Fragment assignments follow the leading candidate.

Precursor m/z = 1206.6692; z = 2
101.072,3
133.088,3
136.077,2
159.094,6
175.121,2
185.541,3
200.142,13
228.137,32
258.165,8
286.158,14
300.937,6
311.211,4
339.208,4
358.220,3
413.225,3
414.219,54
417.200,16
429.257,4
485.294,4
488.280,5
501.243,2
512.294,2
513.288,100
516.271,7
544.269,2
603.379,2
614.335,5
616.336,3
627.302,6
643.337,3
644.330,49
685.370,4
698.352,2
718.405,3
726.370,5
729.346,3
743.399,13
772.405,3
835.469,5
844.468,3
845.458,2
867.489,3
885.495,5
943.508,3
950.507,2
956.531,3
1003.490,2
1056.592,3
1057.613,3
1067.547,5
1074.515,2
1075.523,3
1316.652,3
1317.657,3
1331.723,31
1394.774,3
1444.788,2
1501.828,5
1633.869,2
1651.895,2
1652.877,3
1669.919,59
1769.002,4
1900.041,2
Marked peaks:
y5+ 603.38
y6+ +D 718.41
y12+ 1331.72
y14+ +GI 1501.83
y16+ +PA 1669.92
y16++ 835.47
y17+ +V 1769.00
y18+ +M 1900.04
b2+ +[+57.0215]-AV 228.14
b3+ +W 414.22
b4+ +V 513.29
b5+ +M 644.33
b6+ +V 743.40
a1+ 101.07
a2+ 200.14
a4+ 485.29
a5+ 616.34
VW-CO internal 258.17
VW internal 286.16
PAGI internal 339.21
WVM internal 417.20
VWVM internal 516.27
imm. W 159.09
Proposed sequence: [+57.0215]-AVWVMVPAGIPTNSTIDTLIEK - weak, 40%; or something unlisted - weak, 60%
Neutral mass: 2411.324 Da

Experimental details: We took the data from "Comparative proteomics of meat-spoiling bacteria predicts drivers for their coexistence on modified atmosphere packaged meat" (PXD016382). Proteins were proteolysed with trypsin. The instrument was Q Exactive HF-X, and the fragmentation method was HCD.